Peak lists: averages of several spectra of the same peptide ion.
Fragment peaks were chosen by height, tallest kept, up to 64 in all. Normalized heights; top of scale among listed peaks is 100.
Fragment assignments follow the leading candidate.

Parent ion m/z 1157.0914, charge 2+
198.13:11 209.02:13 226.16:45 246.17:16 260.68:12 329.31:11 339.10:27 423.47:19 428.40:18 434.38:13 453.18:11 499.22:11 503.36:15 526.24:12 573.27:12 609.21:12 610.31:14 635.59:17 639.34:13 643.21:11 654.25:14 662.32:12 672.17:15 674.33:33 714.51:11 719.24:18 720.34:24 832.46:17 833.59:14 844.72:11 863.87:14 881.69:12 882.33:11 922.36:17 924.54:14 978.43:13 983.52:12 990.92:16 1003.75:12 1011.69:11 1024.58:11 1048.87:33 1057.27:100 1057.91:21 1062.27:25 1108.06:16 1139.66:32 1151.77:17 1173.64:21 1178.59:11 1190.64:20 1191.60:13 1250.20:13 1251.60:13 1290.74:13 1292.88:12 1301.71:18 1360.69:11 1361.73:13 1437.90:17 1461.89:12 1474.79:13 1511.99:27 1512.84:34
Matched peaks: 719.24 -> y6 | 832.46 -> y7 | 1062.27 -> y9 | 1190.64 -> y10 | 1360.69 -> y12 | 1474.79 -> y13 | 1057.27 -> y19(2+) | 1024.58 -> b10 | 1251.60 -> b12 | 573.27 -> y5-NH3 | 1191.60 -> y10 M+1
Sequence: VTPQINEGNAVQMVIEQEVSK, highly likely, 90%
PTMs: none
Chemical formula: C98H165N27O35S
Matched intensity: 23%
Cleavages seen: 8 of 20
Stretches of unproven order: V1-T2, P3-G8, M13-V14, E16-K21

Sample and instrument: This one is from Escherichia coli. The fragments were produced by HCD. The fragment scans are low resolution (about ±0.5 m/z).